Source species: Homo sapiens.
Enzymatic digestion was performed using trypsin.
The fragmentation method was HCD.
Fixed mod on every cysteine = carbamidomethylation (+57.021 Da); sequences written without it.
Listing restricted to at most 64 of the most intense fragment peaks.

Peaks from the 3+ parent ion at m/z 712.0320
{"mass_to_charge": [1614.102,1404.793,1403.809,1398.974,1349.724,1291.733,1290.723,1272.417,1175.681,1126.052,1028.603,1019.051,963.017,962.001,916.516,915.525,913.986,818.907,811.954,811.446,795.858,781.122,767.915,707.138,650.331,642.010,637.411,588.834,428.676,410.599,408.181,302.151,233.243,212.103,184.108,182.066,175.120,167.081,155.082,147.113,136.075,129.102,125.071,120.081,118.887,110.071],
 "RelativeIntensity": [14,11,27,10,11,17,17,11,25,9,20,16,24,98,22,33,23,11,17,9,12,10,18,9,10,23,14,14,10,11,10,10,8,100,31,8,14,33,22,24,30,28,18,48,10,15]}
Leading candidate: PNPGFSMLDFLSERPWIK
Confidence: 0.60
Not ruled out: nothing close
Observed mass: 2133.074 Da
Marked peaks: y(1) at 147.113, y(7) at 915.525, y(8) at 1028.603, y(9) at 1175.681, y(12)²⁺ at 767.915, y(16)²⁺ at 962.001, b(2) at 212.103, y(1)-H2O at 129.102, y(6)-NH3 at 811.446, a(2) at 184.108, int(PGF) at 302.151, F immonium at 120.081